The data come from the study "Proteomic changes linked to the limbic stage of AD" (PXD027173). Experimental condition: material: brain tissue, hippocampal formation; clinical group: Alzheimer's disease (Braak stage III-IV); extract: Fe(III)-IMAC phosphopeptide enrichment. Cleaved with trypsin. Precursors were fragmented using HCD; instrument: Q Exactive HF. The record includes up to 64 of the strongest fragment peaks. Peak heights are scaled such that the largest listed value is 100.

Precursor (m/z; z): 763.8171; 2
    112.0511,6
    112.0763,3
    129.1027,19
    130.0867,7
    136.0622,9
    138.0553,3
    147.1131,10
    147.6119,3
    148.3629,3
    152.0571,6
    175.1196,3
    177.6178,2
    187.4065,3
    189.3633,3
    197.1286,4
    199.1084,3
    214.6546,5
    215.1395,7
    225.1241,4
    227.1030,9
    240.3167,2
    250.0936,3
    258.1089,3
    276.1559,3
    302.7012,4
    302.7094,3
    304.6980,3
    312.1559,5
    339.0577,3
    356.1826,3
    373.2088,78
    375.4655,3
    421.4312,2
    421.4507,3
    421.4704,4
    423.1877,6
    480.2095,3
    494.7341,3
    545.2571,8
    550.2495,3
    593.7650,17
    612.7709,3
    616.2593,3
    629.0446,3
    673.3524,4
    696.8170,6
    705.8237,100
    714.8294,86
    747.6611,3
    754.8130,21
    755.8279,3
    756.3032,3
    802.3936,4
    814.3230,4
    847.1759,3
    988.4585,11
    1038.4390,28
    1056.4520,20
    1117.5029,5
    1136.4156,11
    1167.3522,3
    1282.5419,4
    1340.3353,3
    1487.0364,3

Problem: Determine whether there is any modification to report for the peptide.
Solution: Yes, it has phosphorylation on S3.

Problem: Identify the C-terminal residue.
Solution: K, that is, lysine.

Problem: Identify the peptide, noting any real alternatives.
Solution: ELS[+79.9663]EGEEKGDPEK - 99%

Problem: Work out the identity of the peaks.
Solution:
147.1131  y1
276.1559  y2
373.2088  y3
545.2571  y5
673.3524  y6
802.3936  y7
988.4585  y9
494.7341  y9++
1117.5029  y10
129.1027  y1-H2O
130.0867  y1-NH3
356.1826  y3-NH3
550.2495  y10-H2O++
593.7650  y11-H3PO4++
225.1241  b2-H2O
312.1559  b3-H3PO4
756.3032  b7-H3PO4
1056.4520  b10-H3PO4
1136.4156  b10-H2O
1282.5419  b12-H3PO4
215.1395  a2
714.8294  p-H3PO4++
754.8130  p-H2O++
199.1084  PE-CO internal
227.1030  PE internal